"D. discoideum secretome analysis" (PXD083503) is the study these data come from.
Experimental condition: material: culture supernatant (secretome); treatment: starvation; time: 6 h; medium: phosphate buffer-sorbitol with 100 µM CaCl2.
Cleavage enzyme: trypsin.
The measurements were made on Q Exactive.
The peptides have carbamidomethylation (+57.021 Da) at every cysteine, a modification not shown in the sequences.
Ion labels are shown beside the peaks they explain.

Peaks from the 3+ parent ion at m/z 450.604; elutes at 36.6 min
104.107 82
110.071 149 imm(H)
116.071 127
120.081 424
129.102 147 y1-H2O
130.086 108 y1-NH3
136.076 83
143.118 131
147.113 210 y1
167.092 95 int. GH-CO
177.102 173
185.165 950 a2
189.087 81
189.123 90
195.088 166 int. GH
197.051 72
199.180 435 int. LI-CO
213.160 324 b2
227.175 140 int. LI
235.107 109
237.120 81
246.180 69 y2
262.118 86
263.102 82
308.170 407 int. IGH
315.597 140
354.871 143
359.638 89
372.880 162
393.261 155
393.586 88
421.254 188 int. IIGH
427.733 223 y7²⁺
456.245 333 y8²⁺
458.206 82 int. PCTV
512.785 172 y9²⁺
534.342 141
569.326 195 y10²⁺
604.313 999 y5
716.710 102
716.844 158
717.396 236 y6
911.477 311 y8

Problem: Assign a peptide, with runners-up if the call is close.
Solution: VLIIGHIPCTVK
Confidence: confident

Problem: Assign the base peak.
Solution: The peak at m/z 604.313 is the ion y5, which here means the last 5 residues (PCTVK), charge 1+.

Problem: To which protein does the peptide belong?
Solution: Sphingomyelin phosphodiesterase A (sgmA, Q55C09), residues 396 to 407.